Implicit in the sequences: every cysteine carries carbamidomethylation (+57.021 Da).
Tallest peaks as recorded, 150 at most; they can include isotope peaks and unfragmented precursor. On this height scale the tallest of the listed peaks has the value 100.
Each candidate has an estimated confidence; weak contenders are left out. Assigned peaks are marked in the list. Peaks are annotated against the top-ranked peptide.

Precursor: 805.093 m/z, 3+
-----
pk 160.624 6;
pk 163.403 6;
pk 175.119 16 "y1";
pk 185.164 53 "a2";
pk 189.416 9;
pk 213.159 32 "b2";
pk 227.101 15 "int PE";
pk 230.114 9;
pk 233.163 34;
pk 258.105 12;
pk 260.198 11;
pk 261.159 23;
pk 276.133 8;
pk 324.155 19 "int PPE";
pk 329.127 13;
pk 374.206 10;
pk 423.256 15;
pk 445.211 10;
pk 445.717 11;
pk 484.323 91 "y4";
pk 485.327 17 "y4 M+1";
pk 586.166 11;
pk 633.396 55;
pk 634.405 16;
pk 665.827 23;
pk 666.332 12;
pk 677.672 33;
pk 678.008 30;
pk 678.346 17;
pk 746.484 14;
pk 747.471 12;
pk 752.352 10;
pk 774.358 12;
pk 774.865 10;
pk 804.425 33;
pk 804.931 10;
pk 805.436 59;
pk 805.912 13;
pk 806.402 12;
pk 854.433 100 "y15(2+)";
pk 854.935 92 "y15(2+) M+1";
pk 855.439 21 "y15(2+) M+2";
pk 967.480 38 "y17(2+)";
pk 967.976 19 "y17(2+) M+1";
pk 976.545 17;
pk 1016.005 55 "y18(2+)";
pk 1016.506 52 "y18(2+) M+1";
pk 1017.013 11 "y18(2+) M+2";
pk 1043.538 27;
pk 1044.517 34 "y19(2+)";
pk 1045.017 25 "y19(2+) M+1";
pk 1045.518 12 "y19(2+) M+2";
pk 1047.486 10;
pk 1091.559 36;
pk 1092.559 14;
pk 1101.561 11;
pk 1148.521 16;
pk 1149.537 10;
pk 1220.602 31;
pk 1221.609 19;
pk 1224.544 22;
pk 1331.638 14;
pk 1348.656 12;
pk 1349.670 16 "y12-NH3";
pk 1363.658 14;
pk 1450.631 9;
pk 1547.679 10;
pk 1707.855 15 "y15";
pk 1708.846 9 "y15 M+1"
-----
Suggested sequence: LVLGPPEPPFSHVCQVGDPVLR (0.90)
Mods: only the fixed ones | Calculated monoisotopic mass: 2412.2624 Da | Matched intensity: 47% | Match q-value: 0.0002 | Protein: Peptide deformylase, mitochondrial (PDF, Q9HBH1) | Position in protein: 55-76 | Taxon: Homo sapiens | Observed mass: 2412.257 Da

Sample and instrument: The biological material was derived from Homo sapiens. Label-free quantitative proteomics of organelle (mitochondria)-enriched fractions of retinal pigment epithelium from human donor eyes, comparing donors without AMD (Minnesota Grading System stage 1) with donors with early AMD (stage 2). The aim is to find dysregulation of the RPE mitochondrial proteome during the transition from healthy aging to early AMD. Peptides were generated by digestion with trypsin. What were the spectra measured on? Orbitrap Fusion Lumos.